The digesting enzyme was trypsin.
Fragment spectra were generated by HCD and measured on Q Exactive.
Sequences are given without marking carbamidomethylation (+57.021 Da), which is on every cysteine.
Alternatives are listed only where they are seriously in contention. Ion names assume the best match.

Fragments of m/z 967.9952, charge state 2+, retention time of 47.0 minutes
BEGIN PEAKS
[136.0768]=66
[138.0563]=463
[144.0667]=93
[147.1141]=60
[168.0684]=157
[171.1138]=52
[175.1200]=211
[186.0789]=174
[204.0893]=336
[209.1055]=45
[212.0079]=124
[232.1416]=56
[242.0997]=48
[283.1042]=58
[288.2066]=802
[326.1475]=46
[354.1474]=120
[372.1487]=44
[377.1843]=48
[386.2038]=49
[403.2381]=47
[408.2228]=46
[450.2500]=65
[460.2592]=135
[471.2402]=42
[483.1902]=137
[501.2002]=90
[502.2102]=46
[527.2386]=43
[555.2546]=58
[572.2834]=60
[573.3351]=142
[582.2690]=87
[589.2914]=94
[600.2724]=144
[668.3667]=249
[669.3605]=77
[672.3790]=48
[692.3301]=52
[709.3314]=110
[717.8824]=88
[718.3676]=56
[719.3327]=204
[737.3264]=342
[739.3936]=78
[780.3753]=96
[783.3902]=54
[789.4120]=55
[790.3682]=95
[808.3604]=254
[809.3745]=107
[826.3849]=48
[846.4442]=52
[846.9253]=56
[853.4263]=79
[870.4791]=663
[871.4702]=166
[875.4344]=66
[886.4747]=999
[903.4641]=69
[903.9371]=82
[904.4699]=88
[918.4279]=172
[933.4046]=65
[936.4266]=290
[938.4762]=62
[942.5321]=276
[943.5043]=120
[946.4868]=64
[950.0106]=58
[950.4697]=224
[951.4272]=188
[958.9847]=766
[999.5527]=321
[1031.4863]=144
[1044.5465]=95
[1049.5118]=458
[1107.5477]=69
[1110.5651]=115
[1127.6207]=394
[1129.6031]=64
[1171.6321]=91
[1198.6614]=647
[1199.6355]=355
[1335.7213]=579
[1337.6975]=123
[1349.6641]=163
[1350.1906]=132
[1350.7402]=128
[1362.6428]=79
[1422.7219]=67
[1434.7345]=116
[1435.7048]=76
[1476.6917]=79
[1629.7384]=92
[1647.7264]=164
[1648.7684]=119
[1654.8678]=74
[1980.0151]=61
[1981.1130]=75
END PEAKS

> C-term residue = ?
Arginine [R].

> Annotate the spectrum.
ion	m/z
y1	175.12
y2	288.21
y3	403.24
y4	460.26
y5	589.29
y7	789.41
y8	886.47
y9	999.55
y10	1127.62
y11	1198.66
y12	1335.72
y12^2	668.37
y13^2	717.88
y16^2	846.44
y18^2	903.46
b5	372.15
b6	501.20
b7	600.27
b8	737.33
b9	808.36
b10	936.43
b11	1049.51
y3-NH3	386.20
y5-NH3	572.28
y10-NH3	1110.57
b4-H2O	283.10
b5-H2O	354.15
b6-H2O	483.19
b7-H2O	582.27
b9-H2O	790.37
b10-H2O	918.43
b11-H2O	1031.49
b17-H2O	1629.74
a8	709.33
a9	780.38
p-H2O^2	958.98
internal HA	209.11
internal HAQL	450.25

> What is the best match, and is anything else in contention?
EGGGAEVHAQLPSLEGDLR
Match probability: 99%
Lower-ranked matches: none

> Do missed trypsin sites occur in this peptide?
Missed sites: 0.

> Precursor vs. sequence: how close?
Calculation gives m/z 967.9820, hence an error of +13.7 ppm.

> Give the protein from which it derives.
Neuroblast differentiation-associated protein AHNAK (AHNAK, Q09666), residues 5249 to 5267.

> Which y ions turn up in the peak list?
y1, y2, y3, y4, y5, y7, y8, y9, y10, y11, y12, y13, y16 and y18.